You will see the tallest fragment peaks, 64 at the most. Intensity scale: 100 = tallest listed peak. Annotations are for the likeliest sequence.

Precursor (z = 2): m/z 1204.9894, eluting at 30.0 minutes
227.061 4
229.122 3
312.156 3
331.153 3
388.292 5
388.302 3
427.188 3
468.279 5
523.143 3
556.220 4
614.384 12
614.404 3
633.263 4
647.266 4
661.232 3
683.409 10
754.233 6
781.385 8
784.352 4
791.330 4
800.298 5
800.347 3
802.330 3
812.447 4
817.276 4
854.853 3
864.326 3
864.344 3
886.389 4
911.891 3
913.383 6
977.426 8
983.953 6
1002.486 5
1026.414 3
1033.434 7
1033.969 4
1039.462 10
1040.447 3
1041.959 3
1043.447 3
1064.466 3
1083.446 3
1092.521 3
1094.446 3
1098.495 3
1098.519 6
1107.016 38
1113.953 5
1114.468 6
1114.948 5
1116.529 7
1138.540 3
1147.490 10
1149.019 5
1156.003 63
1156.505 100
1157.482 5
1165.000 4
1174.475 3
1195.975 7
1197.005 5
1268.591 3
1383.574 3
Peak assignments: 1156.505 is prec-98^2+ isotope, 1156.003 is prec-98^2+, 614.384 is y5, 1039.462 is y8, 683.409 is y6-98, 781.385 is y6, 977.426 is y16-98^2+, 1195.975 is prec-18^2+, 913.383 is b8-98, 754.233 is b6, 388.292 is y3, 468.279 is int PEKI, 812.447 is y7-98, 784.352 is b7-98, 1138.540 is y9, 229.122 is b2, 523.143 is int EES[Phospho]P, 1026.414 is y16^2+, 1041.959 is y17-98^2+, 864.326 is b7-18
Proposed sequence: IDENS[Phospho]DKEMEVEES[Phospho]PEKIK (almost certain)
Modifications: phosphorylation on S5 and phosphorylation on S14
Molecular formula: C93H155N23O45P2S
Error: -4.2 ppm
Bonds covered: 8 of 18
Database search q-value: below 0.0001
From protein: Formin-binding protein 4 (FNBP4, Q8N3X1)
Protein positions: 495-513
Organism: Homo sapiens
Order not fixed by the main ion series: I1-D2, N4-D6, K7-E10, P15-E16, K17-K19

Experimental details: The sample was prepared from Homo sapiens. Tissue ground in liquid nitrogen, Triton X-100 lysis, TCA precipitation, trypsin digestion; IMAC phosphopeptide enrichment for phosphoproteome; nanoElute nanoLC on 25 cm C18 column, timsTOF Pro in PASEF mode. Peptides were produced with trypsin as the protease.